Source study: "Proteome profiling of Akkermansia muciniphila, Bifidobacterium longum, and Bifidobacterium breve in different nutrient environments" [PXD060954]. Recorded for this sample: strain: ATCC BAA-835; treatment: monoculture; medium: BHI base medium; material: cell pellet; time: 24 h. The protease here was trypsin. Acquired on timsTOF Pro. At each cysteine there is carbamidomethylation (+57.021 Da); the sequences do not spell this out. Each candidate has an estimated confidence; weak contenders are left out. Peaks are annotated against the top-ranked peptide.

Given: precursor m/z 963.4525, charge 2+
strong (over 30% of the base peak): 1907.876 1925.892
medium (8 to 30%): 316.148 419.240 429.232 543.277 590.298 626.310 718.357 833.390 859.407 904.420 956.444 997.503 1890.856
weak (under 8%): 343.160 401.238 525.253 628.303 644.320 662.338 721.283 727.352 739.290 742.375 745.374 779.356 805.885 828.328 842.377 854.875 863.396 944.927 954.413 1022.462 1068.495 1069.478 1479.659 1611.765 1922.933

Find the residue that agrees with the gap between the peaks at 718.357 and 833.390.
Observed 115.033, residue mass 115.027, matched to asparagine (N) with deamidation.

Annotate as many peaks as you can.
419.240 y3 | 590.298 y5 | 718.357 y7 | 833.390 y8 | 904.420 y9 | 805.885 y15++ | 863.396 y16++ | 316.148 b3 | 429.232 b4 | 543.277 b5 | 644.320 b6 | 745.374 b7 | 859.407 b8 | 1022.462 b9 | 1479.659 y14-H2O | 854.875 y16-NH3++ | 626.310 b6-H2O | 727.352 b7-H2O | 842.377 b8-NH3 | 401.238 a4 | 1925.892 parent | 343.160 DLN internal

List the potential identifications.
SIDLNTTNYAN(+0.98)GAGNPFR (99%)

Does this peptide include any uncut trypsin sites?
No.

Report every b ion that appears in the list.
b3, b4, b5, b6, b7, b8 and b9.

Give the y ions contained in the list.
y3, y5, y7, y8, y9, y15 and y16.

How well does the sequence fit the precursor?
The error is -0.6 ppm, given a calculated m/z of 963.4530.